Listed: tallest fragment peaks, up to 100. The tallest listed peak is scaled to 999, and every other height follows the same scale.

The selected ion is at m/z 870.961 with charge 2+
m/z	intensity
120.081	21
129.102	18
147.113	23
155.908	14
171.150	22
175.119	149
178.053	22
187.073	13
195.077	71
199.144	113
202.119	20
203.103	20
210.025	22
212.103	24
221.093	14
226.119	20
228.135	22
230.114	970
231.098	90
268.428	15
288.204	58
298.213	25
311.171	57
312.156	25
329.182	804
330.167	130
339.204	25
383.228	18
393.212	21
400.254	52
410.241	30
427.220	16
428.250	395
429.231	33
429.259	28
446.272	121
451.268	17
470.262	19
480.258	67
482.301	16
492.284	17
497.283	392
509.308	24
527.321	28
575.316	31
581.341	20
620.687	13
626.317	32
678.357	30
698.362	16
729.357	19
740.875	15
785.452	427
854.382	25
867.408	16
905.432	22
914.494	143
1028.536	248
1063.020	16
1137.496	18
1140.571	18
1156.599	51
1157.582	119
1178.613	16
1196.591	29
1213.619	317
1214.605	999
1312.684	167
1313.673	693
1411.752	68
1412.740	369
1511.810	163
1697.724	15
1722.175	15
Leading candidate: TQVVVGQ(deam)NEPIESALR
Reliability: 0.95
Modified residues: deamidation on Q7
Matched intensity: 77%
Bond coverage: 12 of 15
Protein match: Small ribosomal subunit protein bS21 (rpsU, P48949)
Residues: 2-17
Organism: Synechocystis sp.
Peaks accounted for:
- y1, 175.12
- y2, 288.20
- y4, 446.27
- y5, 575.32
- y7, 785.45
- y8, 914.49
- y9, 1028.54
- y10, 1157.58
- y11, 1214.61
- y12, 1313.67
- y13, 1412.74
- y14, 1511.81
- b2, 230.11
- b3, 329.18
- b4, 428.25
- b5, 527.32
- y11-H2O, 1196.59
- y13-NH3 2+, 698.36
- b2-H2O, 212.10
- b3-H2O, 311.17
- b3-NH3, 312.16
- b4-H2O, 410.24
- b5-H2O, 509.31
- a2, 202.12
- a4, 400.25
- VV-CO internal, 171.15
- GQ(deam) internal, 187.07
- VV internal, 199.14
- QV internal, 228.14
- VVV internal, 298.21
- IES internal, 330.17
- PIES internal, 427.22

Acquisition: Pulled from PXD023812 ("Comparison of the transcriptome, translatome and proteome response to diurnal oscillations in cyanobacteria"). The origin of the sample is Synechocystis sp. PCC 6803 substr. GT-I. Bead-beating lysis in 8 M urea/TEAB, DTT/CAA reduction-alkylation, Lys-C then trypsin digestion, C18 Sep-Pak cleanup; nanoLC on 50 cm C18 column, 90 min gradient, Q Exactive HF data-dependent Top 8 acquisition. Conditions of this sample: strain: PCC 6803 substrain GT-I; material: cells; medium: BG-11; setting: turbidostat photobioreactor, artificial day-night light regime, 7% CO2. Digestion was done with trypsin. Recorded with HCD fragmentation (instrument: Q Exactive HF).